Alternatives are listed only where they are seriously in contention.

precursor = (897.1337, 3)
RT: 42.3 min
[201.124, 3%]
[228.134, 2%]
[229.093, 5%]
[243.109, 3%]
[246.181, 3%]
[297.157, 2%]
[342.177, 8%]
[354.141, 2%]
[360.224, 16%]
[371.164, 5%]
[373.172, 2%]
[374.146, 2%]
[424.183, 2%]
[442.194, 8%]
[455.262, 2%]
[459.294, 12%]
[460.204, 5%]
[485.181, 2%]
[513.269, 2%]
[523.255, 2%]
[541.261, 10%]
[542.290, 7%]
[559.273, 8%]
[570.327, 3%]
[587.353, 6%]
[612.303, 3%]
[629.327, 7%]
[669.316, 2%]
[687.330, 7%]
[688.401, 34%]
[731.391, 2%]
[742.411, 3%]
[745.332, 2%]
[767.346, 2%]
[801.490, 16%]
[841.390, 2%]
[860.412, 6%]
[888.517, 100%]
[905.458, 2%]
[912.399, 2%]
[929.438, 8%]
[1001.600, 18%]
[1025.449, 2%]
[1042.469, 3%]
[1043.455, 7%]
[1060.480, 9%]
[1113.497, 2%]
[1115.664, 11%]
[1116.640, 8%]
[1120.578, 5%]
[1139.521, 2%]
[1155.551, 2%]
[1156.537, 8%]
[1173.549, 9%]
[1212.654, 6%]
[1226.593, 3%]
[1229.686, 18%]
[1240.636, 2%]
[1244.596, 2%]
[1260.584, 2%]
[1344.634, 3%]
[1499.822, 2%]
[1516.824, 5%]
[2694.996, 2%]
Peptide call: SDLGSVQNQMISTVNNISITQVNVK (0.99)
Mods: none; Theoretical neutral mass: 2688.3752 Da; Protein: Flagellin A (flaA, P0A0S1); Stretches of unproven order: S1-G4, N8-Q9, T13-V14, V24-K25
Fragment assignments: int IS at 201.124, int VQ at 228.134, int NN at 229.093, int QN at 243.109, y2 at 246.181, int VQN at 342.177, y3 at 360.224, b4 at 373.172, b5-H2O at 442.194, y4 at 459.294, b5 at 460.204, b6-H2O at 541.261, b6 at 559.273, y5-NH3 at 570.327, y5 at 587.353, b7-H2O at 669.316, b7 at 687.330, y6 at 688.401, y7 at 801.490, y8 at 888.517, b9-NH3 at 912.399, b9 at 929.438, y9 at 1001.600, b10-H2O at 1042.469, b10-NH3 at 1043.455, b10 at 1060.480, b11-H2O at 1155.551, b11-NH3 at 1156.537, b11 at 1173.549, y11-NH3 at 1212.654, y11 at 1229.686, b12 at 1260.584, y14-NH3 at 1499.822, y14 at 1516.824

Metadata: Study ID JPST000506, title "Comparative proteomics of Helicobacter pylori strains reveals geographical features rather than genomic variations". Sample details: organism: Helicobacter pylori. Protein digestion was performed with trypsin.